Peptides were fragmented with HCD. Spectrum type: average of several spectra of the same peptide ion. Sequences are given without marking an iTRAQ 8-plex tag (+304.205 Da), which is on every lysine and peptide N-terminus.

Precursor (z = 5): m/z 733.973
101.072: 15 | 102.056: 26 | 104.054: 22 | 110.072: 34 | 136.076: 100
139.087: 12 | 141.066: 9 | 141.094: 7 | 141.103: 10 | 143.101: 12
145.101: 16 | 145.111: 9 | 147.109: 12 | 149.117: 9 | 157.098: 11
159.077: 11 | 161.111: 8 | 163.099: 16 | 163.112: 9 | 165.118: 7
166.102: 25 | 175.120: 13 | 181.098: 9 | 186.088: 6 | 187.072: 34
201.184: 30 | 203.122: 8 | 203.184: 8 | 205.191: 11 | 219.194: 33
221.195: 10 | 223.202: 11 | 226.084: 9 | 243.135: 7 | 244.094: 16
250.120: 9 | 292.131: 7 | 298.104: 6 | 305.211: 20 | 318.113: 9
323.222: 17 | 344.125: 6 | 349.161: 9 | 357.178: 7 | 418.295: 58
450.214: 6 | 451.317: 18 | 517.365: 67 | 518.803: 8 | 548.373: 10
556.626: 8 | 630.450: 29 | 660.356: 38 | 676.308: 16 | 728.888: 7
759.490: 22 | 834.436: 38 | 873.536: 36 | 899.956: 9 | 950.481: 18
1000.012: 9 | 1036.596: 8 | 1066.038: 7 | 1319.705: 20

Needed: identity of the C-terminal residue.
R = arginine.

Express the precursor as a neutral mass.
In daltons, 3664.829, from (m/z − 1.00728) × 5.

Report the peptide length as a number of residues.
Peptide length = 27 residues.

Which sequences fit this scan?
LVIENYQGEGEMVTMPNHPNKPEMGSR
P(correct): 0.99

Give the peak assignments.
- 136.076: Imm-Y
- 517.365: b2
- 418.295: b1
- 834.436: y12^2+
- 660.356: y9^2+
- 873.536: b5
- 187.072: internal GE
- 110.072: Imm-H
- 630.450: b3
- 102.056: Imm-E
- 759.490: b4
- 104.054: Imm-M
- 305.211: tag ion
- 1319.705: y9
- 950.481: y14^2+
- 676.308: y6
- 244.094: internal EN
- 101.072: Imm-Q
- 175.120: y1
- 159.077: internal GE-CO
- 349.161: internal PNH
- 899.956: y13^2+
- 318.113: internal GEM
- 226.084: internal EN-H2O
- 1000.012: y15^2+
- 1036.596: b6
- 556.626: y12^3+
- 243.135: internal IE
- 728.888: y10^2+
- 292.131: internal YQ
- 357.178: internal IEN
- 450.214: y4
- 186.088: internal QG

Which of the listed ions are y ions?
y1, y4, y6, y9, y10, y12, y13, y14 and y15.